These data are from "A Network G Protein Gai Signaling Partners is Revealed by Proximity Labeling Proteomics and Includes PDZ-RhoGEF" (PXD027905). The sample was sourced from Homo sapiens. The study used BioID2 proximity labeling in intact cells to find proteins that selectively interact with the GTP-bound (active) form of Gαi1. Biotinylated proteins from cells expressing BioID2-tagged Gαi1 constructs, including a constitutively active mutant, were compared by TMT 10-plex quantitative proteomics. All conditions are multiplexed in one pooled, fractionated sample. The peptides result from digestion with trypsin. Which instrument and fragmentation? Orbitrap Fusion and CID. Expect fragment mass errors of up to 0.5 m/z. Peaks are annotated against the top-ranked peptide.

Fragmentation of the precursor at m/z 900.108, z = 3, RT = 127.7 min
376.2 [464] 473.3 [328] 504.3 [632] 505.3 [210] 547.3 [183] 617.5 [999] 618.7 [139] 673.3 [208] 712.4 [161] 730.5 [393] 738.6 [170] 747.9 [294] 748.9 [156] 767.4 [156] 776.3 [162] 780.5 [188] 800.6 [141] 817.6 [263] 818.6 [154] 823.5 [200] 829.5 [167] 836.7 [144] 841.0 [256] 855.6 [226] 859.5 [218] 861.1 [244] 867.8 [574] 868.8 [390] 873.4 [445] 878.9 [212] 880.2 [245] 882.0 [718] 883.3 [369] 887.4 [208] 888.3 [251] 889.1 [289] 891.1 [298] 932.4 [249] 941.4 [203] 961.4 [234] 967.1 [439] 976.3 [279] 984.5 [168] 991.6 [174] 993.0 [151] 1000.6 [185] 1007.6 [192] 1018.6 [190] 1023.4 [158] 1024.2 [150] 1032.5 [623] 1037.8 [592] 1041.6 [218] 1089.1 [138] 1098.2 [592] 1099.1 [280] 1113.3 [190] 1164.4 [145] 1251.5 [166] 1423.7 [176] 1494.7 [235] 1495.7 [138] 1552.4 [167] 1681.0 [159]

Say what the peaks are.
376.2 (y1 +K(tmt)), 504.3 (y2 +Q), 617.5 (y3 +L), 730.5 (y4 +L), 817.6 (y5 +S), 961.4 (y7 +GS), 1018.6 (y8 +G), 547.3 (b3 +(tmt)-AFV), 1007.6 (b7), 1251.5 (b9 +DE), 1423.7 (b11 +DG), 1494.7 (b12 +A), 747.9 (b12++), 776.3 (b13++ +G), 841.0 (b14++ +E), 941.4 (b17++ +GGS), 1041.6 (b19++ +SL), 1098.2 (b20++ +L), 800.6 (y5-NH3), 1000.6 (y8-H2O), 767.4 (b13-H2O++), 889.1 (b16-H2O++), 932.4 (b17-H2O++), 1032.5 (b19-H2O++), 1089.1 (b20-H2O++), 712.4 (b11++ or y4-H2O), 505.3 (y2 M+1), 818.6 (y5 M+1), 1495.7 (b12 M+1)

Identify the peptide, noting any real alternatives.
#1 (tmt)-AFVEDSEDEDGAGEGGSSLLQK(tmt), probability 99%

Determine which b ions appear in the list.
b3, b7, b9, b11, b12, b13, b14, b17, b19 and b20.